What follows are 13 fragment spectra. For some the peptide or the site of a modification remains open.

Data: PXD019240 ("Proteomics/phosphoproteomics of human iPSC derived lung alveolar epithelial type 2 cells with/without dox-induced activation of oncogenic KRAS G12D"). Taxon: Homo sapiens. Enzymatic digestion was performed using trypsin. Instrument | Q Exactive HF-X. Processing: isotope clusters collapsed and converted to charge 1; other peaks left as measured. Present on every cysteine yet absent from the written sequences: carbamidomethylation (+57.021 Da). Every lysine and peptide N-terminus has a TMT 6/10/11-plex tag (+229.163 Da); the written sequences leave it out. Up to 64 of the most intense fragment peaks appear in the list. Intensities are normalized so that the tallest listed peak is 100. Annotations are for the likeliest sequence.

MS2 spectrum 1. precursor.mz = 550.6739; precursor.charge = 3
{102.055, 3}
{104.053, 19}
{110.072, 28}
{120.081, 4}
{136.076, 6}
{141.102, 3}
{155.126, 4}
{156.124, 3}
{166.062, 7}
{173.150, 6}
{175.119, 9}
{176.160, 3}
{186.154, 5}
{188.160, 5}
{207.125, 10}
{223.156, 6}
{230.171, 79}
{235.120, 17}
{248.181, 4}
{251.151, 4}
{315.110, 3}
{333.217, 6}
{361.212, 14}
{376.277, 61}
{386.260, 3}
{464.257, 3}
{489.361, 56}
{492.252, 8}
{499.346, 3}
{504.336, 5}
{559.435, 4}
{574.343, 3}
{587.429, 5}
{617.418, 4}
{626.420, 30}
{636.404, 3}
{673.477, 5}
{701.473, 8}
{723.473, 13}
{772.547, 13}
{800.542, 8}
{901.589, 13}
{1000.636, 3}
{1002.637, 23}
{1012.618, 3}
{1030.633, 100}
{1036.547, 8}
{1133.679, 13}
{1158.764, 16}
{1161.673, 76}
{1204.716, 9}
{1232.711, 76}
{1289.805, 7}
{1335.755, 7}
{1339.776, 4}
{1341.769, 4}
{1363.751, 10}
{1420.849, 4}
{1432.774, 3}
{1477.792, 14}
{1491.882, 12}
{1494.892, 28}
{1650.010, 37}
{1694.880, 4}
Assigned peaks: cleaved tag 230.171 | y1 376.277 | precursor 1650.010 | imm M 104.053 | y6 1158.764 | b1 361.212 | b2 492.252 | y7 1289.805 | a1 333.217 | y2 504.336 | y3 617.418 | a2 464.257 | y7-H2O^2+ 636.404
Leading candidate: MMPSKLQK
Conf.: 70%
Other candidates: another sequence or form [30%]
Observed mass: 1649.000 Da

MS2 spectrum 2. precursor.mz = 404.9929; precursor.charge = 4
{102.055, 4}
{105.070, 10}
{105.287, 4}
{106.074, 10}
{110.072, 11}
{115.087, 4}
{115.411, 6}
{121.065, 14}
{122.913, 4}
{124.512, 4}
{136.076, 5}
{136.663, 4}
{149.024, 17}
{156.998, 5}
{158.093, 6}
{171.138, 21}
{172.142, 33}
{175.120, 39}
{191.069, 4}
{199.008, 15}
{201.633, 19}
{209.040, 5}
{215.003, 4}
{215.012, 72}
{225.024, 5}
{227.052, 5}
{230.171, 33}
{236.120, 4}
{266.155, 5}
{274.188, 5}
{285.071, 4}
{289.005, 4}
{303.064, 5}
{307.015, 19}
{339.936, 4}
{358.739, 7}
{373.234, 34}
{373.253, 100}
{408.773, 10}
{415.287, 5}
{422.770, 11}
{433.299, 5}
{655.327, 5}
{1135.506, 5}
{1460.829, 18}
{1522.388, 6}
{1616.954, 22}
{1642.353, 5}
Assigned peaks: y1 175.120 | cleaved tag 230.171 | precursor 1616.954 | y3^2+ 201.633 | b3^2+ 422.770 | b2^2+ 358.739 | y1-NH3 158.093 | y4^2+ 266.155 | imm E 102.055
Leading candidate: EKQLEEARR
Conf.: 80%
Other candidates: another sequence or form [20%]
Observed mass: 1615.942 Da

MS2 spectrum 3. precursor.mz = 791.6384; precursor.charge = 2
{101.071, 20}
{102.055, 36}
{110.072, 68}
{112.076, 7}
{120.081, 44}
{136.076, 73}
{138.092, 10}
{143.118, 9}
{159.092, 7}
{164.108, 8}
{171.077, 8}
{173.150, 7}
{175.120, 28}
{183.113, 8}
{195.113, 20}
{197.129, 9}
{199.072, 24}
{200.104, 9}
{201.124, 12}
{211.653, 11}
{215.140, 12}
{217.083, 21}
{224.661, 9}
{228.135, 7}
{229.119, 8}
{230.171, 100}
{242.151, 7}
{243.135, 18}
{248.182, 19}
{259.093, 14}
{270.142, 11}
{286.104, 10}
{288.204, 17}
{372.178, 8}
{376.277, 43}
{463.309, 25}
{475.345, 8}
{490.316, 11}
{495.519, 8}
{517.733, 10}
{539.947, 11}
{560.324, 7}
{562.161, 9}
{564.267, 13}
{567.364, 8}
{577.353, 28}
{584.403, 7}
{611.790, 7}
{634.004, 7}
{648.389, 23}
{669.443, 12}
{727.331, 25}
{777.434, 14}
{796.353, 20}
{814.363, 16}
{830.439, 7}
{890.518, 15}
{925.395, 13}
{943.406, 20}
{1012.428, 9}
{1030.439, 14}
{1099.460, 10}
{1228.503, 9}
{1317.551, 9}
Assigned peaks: no ion series assigned
Leading candidate: no confident match
Observed mass: 1581.262 Da

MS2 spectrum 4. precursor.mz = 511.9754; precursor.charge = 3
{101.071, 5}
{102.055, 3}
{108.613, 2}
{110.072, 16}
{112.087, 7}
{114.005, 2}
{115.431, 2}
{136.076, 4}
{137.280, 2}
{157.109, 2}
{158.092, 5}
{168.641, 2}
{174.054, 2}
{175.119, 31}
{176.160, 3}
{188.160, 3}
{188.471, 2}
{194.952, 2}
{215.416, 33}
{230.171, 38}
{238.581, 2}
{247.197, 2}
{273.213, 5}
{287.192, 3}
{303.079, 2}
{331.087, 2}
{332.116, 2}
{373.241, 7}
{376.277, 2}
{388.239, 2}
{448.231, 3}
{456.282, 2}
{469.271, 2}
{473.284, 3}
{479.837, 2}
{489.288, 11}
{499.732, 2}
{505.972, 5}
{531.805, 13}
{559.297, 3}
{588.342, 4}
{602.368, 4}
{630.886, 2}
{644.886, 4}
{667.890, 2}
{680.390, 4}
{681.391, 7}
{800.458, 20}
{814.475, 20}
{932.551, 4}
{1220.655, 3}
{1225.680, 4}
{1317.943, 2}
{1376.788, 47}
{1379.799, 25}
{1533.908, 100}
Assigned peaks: precursor 1533.908 | cleaved tag 230.171 | y1 175.119 | b3 489.288 | imm R-NH3 112.087 | imm Q 101.071 | precursor-H2O^3+ 505.972 | y1-NH3 158.092 | b4 602.368 | y7 932.551 | b9^2+ 644.886 | b1 287.192 | b2 388.239 | y1-H2O 157.109
Leading candidate: GTTLSGGQKAR
Conf.: 80%
Other candidates: another sequence or form [20%]
Observed mass: 1532.904 Da

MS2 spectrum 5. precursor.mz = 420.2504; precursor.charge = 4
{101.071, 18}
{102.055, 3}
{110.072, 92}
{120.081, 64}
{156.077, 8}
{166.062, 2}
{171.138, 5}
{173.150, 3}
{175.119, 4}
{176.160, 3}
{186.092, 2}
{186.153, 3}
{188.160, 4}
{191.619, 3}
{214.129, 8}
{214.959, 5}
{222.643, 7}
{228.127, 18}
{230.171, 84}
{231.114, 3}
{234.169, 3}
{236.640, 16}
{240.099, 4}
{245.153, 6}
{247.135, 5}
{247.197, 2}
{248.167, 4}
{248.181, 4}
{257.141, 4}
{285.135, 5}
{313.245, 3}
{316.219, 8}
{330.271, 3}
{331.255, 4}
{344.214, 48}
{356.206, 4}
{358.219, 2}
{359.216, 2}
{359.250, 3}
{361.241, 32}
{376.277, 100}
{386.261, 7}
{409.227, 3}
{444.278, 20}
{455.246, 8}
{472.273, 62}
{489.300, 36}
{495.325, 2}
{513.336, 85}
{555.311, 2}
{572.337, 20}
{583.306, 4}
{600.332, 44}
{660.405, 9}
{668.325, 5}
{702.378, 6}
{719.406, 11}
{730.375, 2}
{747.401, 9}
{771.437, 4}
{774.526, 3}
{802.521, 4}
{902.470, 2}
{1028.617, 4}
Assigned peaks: no ion series assigned
Leading candidate: unknown
Observed mass: 1676.972 Da

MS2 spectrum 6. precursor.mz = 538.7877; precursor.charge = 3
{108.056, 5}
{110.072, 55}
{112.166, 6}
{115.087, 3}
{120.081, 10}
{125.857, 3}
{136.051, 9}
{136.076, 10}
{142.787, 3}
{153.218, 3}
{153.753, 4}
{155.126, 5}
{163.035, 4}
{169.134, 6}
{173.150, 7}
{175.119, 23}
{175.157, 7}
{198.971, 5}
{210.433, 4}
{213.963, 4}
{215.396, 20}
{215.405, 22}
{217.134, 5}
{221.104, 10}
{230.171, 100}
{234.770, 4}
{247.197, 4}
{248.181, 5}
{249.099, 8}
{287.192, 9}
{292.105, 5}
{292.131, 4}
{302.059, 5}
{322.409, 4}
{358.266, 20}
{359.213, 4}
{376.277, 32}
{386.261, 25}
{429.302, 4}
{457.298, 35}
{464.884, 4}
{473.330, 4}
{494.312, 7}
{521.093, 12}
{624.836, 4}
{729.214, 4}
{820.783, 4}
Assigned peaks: no ion series assigned
Leading candidate: unknown
Observed mass: 1613.341 Da

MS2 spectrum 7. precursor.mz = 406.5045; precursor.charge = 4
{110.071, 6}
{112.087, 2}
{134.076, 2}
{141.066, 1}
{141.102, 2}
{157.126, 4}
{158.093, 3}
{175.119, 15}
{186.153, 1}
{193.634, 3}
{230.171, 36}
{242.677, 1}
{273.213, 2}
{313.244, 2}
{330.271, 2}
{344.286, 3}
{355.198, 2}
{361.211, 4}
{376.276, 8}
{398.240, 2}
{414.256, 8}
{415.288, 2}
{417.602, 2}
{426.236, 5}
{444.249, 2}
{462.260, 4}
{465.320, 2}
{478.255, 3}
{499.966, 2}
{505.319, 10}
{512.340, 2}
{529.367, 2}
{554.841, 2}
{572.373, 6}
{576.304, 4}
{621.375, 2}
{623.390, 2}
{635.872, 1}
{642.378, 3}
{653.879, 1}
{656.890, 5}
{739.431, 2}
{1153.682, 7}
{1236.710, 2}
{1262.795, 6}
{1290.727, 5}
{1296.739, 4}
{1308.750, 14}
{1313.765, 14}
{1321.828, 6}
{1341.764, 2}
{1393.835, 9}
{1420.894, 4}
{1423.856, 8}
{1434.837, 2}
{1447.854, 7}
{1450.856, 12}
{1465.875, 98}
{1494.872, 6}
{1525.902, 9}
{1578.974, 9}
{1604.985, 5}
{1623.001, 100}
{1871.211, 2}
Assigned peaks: precursor 1623.001 | cleaved tag 230.171 | y1 175.119 | y7 1262.795 | y3-NH3 572.373 | b2 462.260 | b3 576.304 | b1 361.211 | y1-NH3 158.093 | imm R-NH3 112.087 | y7-NH3^2+ 623.390 | b2-H2O 444.249 | y4-NH3^2+ 465.320
Leading candidate: MTNTKGKR
Conf.: 70%
Other candidates: another sequence or form [30%]
Observed mass: 1621.989 Da

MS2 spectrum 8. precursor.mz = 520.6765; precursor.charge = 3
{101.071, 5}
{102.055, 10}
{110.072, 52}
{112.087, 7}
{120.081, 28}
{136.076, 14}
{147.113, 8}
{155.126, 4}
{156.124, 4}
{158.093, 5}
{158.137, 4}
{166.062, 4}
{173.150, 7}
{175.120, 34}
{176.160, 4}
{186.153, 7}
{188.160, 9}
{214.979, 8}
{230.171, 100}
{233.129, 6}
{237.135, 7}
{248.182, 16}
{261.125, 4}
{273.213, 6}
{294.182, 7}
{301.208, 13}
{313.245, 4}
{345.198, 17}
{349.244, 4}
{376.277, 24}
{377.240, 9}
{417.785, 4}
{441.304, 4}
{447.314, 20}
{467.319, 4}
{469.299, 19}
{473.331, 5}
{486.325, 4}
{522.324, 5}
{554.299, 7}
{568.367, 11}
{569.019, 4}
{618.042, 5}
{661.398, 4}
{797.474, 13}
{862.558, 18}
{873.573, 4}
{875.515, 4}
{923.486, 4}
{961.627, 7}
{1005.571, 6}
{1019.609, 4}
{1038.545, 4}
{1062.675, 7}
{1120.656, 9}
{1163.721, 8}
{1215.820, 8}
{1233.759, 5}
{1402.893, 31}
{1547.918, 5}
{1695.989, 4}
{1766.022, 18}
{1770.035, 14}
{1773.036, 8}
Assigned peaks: no ion series assigned
Leading candidate: no confident match
Observed mass: 1559.008 Da

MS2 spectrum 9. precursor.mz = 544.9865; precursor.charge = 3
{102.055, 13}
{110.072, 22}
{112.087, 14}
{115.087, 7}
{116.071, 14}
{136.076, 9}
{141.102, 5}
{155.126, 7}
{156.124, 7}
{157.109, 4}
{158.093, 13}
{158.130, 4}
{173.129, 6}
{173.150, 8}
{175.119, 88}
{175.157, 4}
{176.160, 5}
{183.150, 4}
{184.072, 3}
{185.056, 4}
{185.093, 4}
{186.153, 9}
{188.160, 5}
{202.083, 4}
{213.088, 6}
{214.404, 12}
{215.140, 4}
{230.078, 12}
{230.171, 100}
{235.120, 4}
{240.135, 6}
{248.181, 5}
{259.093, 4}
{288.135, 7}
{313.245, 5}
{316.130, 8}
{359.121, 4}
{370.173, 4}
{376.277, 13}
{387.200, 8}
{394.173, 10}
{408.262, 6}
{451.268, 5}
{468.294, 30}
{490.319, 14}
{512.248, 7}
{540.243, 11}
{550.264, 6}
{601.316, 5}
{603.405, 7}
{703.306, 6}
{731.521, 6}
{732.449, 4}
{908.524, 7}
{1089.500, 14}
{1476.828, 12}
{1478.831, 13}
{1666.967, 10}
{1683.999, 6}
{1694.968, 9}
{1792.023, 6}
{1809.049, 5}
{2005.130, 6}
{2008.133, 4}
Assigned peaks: no ion series assigned
Leading candidate: no peptide assigned
Observed mass: 1631.938 Da

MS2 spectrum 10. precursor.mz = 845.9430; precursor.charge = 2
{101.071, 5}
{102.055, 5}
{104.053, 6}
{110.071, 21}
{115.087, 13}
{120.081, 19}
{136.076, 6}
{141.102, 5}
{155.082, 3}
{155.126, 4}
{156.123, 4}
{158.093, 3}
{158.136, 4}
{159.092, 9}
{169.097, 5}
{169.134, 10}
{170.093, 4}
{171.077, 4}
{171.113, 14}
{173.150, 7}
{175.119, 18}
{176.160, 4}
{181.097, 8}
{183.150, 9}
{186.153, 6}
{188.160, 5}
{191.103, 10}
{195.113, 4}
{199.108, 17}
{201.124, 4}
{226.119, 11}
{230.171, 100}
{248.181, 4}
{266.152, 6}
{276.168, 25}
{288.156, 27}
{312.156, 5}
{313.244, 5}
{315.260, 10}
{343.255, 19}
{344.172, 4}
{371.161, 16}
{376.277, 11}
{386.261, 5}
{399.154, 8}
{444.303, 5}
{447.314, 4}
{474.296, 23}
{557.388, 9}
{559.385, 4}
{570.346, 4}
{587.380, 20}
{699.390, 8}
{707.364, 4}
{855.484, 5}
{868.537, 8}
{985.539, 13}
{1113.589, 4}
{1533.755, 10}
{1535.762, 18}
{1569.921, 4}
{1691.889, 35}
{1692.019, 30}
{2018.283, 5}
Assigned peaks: no ion series assigned
Leading candidate: unassigned
Observed mass: 1689.871 Da

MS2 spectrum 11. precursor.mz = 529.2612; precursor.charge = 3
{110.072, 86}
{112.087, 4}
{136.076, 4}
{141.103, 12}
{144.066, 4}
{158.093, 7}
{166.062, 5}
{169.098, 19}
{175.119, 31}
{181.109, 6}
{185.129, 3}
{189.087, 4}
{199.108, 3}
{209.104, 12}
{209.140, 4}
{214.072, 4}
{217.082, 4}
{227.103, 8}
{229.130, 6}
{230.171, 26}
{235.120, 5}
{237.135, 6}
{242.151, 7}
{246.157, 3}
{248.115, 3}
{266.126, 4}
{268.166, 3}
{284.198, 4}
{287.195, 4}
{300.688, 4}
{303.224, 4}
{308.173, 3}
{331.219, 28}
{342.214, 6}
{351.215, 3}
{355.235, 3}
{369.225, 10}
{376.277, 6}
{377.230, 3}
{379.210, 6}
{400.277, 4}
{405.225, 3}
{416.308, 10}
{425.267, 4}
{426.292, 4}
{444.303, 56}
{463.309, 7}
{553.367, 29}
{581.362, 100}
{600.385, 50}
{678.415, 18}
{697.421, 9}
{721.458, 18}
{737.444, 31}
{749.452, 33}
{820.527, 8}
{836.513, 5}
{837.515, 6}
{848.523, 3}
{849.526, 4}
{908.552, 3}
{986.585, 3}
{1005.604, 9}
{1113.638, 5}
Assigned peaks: no ion series assigned
Leading candidate: no confident match
Observed mass: 1584.762 Da

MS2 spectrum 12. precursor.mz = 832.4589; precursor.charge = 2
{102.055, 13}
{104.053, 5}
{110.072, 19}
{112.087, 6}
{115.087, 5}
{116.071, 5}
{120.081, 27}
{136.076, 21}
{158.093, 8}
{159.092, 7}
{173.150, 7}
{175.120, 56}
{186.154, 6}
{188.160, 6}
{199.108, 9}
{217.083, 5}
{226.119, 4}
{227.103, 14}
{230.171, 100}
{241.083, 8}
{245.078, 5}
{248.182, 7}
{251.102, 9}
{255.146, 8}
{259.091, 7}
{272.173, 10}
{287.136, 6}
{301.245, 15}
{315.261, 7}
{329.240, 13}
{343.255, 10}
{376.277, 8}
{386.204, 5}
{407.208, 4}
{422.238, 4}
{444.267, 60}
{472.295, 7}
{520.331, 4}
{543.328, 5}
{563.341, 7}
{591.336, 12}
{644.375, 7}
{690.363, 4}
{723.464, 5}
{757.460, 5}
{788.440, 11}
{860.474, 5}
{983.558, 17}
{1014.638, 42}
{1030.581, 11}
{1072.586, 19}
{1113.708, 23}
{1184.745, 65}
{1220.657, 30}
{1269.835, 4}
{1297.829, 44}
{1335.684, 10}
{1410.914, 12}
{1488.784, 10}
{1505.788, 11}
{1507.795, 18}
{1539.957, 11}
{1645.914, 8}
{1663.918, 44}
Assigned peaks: no ion series assigned
Leading candidate: not identified
Observed mass: 1662.903 Da

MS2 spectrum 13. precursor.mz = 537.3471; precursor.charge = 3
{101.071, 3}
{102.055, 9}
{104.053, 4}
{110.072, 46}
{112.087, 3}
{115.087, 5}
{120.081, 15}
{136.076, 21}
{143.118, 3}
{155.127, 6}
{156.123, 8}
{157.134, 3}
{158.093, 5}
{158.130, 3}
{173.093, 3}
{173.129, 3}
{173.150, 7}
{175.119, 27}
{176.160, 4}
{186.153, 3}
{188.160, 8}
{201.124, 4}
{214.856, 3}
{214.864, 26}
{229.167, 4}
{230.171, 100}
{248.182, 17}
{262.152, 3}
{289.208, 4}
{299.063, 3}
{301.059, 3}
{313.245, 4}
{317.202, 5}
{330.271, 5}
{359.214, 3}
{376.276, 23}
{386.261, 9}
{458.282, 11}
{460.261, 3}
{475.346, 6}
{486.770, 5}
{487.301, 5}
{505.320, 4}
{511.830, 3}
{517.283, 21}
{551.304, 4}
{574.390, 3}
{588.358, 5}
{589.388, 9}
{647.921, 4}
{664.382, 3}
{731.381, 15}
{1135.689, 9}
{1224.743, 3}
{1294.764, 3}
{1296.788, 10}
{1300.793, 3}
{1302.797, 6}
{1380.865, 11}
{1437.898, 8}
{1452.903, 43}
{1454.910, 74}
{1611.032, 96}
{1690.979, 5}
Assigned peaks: cleaved tag 230.171 | y1 376.276 | imm F 120.081 | y3 589.388 | b6 1135.689 | y2 475.346 | b1 317.202 | a1 289.208 | b3 551.304 | b4 664.382
Leading candidate: SFSLKNVK
Conf.: 90%
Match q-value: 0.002
Observed mass: 1609.019 Da